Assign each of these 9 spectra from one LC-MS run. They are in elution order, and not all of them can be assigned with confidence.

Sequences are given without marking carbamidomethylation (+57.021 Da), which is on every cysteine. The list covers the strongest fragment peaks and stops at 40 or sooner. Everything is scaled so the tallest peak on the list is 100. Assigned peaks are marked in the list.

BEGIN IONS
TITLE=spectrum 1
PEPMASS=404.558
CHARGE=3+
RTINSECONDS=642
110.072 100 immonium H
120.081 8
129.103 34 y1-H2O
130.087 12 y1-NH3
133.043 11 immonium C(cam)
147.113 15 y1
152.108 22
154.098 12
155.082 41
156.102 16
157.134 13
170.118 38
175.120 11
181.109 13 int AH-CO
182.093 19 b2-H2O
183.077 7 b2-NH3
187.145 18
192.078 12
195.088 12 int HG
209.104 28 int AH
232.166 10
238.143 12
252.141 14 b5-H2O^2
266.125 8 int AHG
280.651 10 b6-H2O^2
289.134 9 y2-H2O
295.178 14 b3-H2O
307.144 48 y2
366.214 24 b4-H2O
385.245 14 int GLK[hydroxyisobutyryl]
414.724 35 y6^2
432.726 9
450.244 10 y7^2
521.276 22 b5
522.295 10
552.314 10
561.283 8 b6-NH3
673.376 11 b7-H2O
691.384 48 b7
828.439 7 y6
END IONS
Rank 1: QALAHGLK[hydroxyisobutyryl]CK [fairly high, 90%]

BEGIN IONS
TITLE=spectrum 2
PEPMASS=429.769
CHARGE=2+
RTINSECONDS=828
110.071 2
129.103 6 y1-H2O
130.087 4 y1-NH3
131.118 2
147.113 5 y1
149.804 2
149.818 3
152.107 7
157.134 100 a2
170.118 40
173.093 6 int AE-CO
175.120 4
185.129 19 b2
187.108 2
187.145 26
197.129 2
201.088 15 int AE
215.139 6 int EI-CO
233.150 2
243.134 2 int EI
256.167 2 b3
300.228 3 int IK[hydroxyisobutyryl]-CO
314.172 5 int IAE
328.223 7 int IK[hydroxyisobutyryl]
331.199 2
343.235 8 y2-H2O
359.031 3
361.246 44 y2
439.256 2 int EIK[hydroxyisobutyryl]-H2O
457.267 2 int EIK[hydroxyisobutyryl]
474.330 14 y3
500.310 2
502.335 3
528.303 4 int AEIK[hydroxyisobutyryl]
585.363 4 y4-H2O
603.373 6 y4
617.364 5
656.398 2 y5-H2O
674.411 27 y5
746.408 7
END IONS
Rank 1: AIAEIK[hydroxyisobutyryl]K [fairly high, 90%]

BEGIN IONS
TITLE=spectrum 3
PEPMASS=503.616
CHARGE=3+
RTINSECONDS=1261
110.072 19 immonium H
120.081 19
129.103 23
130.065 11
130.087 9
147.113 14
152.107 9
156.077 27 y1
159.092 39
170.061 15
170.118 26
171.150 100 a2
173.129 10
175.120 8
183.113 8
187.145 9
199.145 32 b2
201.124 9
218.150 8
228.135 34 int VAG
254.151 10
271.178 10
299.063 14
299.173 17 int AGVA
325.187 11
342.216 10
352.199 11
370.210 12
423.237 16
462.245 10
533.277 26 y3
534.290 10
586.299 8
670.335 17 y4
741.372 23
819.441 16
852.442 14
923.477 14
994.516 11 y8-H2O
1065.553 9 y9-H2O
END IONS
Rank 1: VVAGVATALGHK[hydroxyisobutyryl]YH [very low, 30%]

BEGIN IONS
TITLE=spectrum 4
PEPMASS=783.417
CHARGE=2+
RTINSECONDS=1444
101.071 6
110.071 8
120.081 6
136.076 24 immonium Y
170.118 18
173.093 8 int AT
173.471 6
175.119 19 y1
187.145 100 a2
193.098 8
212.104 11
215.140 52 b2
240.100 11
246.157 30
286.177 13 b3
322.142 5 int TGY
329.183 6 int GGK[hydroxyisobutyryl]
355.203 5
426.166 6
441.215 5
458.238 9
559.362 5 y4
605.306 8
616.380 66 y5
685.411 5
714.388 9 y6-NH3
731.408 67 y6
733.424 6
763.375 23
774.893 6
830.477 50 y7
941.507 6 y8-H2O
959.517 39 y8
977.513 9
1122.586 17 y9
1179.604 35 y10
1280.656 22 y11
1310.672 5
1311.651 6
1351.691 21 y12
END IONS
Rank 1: TLATGYEVDGGK[hydroxyisobutyryl]LR [fairly high, 90%]

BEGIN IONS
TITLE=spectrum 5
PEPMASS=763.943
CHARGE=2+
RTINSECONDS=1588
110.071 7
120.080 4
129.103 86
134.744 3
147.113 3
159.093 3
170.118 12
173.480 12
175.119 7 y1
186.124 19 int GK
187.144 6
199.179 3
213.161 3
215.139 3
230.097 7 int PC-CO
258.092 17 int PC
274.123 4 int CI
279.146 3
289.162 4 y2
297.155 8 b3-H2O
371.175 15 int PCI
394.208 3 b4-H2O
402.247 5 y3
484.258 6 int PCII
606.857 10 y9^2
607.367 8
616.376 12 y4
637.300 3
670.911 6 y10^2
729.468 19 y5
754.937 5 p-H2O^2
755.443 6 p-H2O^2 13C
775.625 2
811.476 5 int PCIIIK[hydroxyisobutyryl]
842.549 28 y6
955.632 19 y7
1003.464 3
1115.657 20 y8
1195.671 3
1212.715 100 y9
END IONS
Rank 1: EGKPCIIIK[hydroxyisobutyryl]LNR [fairly high, 90%]

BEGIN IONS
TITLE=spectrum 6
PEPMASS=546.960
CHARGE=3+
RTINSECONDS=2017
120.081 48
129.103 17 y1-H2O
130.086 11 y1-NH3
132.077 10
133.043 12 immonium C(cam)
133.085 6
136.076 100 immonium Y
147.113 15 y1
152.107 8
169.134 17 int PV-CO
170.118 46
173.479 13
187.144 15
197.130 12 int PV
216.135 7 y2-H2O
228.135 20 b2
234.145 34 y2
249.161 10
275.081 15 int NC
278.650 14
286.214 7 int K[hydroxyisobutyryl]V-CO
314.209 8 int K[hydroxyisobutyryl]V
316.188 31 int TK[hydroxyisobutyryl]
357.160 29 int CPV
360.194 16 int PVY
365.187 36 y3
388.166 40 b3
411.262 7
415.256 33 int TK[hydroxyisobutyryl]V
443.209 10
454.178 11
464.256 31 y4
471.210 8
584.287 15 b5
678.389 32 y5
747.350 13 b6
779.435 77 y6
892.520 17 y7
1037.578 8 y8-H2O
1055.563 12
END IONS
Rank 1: INCPVYITK[hydroxyisobutyryl]VMSK [fairly high, 90%]

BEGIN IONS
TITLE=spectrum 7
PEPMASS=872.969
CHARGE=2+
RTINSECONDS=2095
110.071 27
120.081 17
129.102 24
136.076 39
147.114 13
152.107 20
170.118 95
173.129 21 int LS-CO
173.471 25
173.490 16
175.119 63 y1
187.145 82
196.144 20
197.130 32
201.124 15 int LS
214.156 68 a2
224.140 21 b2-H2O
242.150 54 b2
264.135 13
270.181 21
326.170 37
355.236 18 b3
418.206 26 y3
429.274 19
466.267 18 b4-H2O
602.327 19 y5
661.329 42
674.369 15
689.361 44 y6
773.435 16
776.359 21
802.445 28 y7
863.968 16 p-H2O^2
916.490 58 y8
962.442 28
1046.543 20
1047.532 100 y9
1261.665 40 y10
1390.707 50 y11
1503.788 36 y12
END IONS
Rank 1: QLIEK[hydroxyisobutyryl]MNLSAIQDR [fairly high, 90%]

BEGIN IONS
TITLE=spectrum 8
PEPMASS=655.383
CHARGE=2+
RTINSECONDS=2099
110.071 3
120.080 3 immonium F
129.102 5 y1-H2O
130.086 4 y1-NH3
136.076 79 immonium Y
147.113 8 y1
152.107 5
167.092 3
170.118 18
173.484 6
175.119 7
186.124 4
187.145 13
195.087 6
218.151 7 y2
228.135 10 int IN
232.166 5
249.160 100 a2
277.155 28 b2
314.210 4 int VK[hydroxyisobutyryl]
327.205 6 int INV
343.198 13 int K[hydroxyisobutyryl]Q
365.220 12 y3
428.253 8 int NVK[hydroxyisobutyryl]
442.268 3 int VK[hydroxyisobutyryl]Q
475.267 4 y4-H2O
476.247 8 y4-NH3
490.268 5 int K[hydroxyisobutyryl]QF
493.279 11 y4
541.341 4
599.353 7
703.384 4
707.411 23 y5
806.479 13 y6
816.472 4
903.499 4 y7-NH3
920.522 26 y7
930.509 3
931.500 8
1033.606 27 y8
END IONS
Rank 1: YIINVK[hydroxyisobutyryl]QFAK [fairly high, 90%]

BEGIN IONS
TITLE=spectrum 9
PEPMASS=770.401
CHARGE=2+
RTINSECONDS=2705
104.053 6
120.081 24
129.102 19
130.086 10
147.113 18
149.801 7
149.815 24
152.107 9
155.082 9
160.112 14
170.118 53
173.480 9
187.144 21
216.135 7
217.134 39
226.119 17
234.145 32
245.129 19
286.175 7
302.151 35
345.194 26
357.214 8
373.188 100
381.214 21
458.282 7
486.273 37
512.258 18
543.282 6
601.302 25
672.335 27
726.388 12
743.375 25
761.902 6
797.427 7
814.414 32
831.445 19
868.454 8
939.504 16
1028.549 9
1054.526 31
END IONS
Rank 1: unidentified

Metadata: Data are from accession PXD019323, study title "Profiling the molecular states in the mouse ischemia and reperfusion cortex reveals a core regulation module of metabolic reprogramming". Organism of origin: Mus musculus. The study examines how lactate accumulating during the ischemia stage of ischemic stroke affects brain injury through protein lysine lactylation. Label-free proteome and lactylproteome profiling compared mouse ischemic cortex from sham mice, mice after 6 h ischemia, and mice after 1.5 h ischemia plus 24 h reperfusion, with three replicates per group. Protease for the digest: trypsin. Instrument and fragmentation method: Q Exactive Plus, HCD.